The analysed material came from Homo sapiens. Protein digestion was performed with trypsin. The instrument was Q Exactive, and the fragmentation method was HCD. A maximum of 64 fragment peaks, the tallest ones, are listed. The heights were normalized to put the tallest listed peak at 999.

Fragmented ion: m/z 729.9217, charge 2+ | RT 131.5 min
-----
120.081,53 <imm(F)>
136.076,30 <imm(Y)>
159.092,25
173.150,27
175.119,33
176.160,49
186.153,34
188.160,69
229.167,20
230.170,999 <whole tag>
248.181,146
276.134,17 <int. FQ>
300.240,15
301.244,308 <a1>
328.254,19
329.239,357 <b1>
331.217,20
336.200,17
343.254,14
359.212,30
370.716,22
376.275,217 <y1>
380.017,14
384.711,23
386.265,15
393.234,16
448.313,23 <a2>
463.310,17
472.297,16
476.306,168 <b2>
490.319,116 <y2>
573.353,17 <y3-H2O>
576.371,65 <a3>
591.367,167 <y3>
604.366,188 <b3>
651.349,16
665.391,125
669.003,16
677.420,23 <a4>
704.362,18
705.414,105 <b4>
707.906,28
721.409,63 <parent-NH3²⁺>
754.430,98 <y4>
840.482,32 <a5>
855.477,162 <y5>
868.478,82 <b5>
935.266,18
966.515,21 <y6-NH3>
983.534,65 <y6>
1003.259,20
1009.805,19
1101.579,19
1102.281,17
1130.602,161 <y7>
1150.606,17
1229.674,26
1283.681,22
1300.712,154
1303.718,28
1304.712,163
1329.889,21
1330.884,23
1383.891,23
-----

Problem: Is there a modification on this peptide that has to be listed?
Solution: Yes. What should be reported: a TMT 6/10/11-plex tag on the N-terminus and a TMT 6/10/11-plex tag on K8.

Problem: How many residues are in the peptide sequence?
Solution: 8 amino acid residues.

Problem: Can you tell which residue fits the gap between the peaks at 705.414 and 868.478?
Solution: The spacing of 163.064 matches tyrosine (Y), whose residue mass is 163.063.

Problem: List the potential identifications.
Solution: [TMT6plex]-VFQTYTNK[TMT6plex]
Assignment confidence: 0.99
Other contenders: -